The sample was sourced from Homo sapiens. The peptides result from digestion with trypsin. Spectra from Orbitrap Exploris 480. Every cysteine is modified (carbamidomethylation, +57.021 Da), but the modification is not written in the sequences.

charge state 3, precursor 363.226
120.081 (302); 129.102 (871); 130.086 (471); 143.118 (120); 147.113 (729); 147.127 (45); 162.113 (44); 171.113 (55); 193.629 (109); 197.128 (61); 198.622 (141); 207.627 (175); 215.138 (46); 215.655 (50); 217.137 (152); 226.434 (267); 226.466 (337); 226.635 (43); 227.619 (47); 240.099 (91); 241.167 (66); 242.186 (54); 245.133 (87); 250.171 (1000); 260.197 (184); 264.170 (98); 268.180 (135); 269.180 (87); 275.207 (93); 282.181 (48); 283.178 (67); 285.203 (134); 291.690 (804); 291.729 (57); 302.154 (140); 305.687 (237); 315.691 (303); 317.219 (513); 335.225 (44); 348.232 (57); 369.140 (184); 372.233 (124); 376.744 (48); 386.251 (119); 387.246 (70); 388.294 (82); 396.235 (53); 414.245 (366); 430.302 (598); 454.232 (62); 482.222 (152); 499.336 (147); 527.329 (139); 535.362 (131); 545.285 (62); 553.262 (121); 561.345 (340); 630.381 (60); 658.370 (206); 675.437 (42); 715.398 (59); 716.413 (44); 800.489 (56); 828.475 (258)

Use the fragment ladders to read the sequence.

The precursor, m/z 363.226 with charge state 3+, has neutral mass 1086.656 Da.

y series, C-terminal residue first, counted from water plus a proton (19.018):
y1 147.113: +128.095 = K
y2 260.197: +113.084 = L/I
y3 317.219: +57.022 = G
y4 430.302: +113.083 = L/I
y5 561.345: +131.043 = M
From: last y ion; to: whole peptide (MH+); difference: 526.32 = a gap (residues unknown)

Beginning at a proton (1.007), read the b ions from the N-terminus:
b2 285.203: +284.196 = a gap (could be K + R, in either order)
b3 414.245: +129.042 = E
b4 527.329: +113.084 = L/I
b5 658.370: +131.041 = M
b7 828.475: +170.105 = a gap (could be A + V, or G + L/I, in either order)
Remainder from the last b ion to MH+ minus water: 241.18 = a gap (could be K + L/I, in either order)

These steps get as far as <284.196>ELMLGLK, leaving the gaps open. I and L are not distinguished.

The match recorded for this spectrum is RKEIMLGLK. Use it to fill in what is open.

Gap 284.196 -> RK (284.196)
The whole peptide comes to 1086.658 Da, against 1086.656 measured.

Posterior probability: 0.99
Ions assigned:
y1-H2O 129.102
y1-NH3 130.086
y1 147.113
b3-H2O++ 198.622
b3++ 207.627
y4++ 215.655
y2-H2O 242.186
y2 260.197
b4++ 264.170
b2 285.203
int(MLG) 302.154
y3 317.219
a3 386.251
b3-H2O 396.235
b3 414.245
y4 430.302
a4 499.336
b4 527.329
y5 561.345
b5 658.370
b7 828.475